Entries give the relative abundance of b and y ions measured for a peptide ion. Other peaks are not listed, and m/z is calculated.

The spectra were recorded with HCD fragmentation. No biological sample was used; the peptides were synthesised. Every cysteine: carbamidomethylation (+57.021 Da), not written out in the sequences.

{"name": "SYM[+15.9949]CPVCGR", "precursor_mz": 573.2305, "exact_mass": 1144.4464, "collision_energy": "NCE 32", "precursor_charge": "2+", "mz_array": [175.119, 232.140, 251.103, 294.650, 374.665, 392.171, 398.138, 448.183, 491.239, 588.292, 748.323, 895.358], "intensity_array": [5, 8, 11, 6, 3, 12, 10, 11, 6, 100, 66, 24], "ion": ["y1", "y2", "b2", "y5 2+", "y6 2+", "y3", "b3", "y7 2+", "y4", "y5", "y6", "y7"]}

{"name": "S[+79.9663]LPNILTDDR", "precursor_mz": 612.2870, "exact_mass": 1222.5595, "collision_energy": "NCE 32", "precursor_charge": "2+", "mz_array": [175.119, 290.146, 405.173, 472.246, 506.221, 619.305, 732.389, 846.432, 943.484], "intensity_array": [21, 34, 5, 100, 38, 64, 37, 51, 57], "ion": ["y1", "y2", "y3", "y8 2+", "y4", "y5", "y6", "y7", "y8"]}

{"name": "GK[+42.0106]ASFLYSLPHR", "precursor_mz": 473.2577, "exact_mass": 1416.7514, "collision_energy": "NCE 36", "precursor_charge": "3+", "mz_array": [175.119, 205.119, 228.134, 299.171, 312.178, 386.203, 409.231, 522.315, 533.272, 609.347, 646.356, 772.410, 885.494, 1032.562], "intensity_array": [44, 11, 32, 12, 12, 4, 100, 20, 5, 74, 5, 70, 21, 3], "ion": ["y1", "y3 2+", "b2", "b3", "y2", "b4", "y3", "y4", "b5", "y5", "b6", "y6", "y7", "y8"]}

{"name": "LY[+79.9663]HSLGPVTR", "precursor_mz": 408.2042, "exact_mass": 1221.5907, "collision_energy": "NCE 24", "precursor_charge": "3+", "mz_array": [175.119, 236.648, 247.594, 265.158, 276.167, 291.110, 321.700, 347.652, 375.235, 376.162, 424.689, 472.288, 494.180, 529.309, 555.261, 581.212, 642.393, 694.296, 729.425, 751.317], "intensity_array": [6, 80, 1, 38, 23, 9, 1, 6, 41, 7, 4, 68, 20, 100, 28, 35, 5, 9, 1, 29], "ion": ["y1", "y4 2+", "b3 2+", "y5 2+", "y2", "b4 2+", "y6 2+", "b5 2+", "y3", "b6 2+", "b7 2+", "y4", "b3", "y5", "y9 2+", "b4", "y6", "b5", "y7", "b6"]}

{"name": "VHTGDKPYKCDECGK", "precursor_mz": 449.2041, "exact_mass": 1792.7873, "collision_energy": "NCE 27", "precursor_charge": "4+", "mz_array": [147.113, 204.134, 237.135, 319.666, 338.182, 364.165, 384.636, 386.164, 395.204, 396.194, 428.862, 434.536, 448.684, 467.204, 486.211, 493.208, 510.231, 519.894, 530.215, 549.901, 565.580, 578.742, 593.787, 608.234, 638.326, 642.789, 700.303, 728.813, 768.265, 779.337, 896.360, 1059.423, 1156.476], "intensity_array": [3, 5, 54, 2, 5, 11, 6, 55, 2, 2, 10, 3, 10, 1, 8, 14, 16, 100, 18, 3, 56, 95, 1, 12, 7, 6, 3, 12, 16, 4, 8, 3, 1], "ion": ["y1", "y2", "b2", "b6 2+", "b3", "y3", "y6 2+", "y9 3+", "b4", "b10 3+", "y10 3+", "b11 3+", "y7 2+", "y11 3+", "y12 3+", "y4", "b5", "y13 3+", "y8 2+", "b14 3+", "y14 3+", "y9 2+", "b10 2+", "y5", "b6", "y10 2+", "y11 2+", "y12 2+", "y6", "y13 2+", "y7", "y8", "y9"]}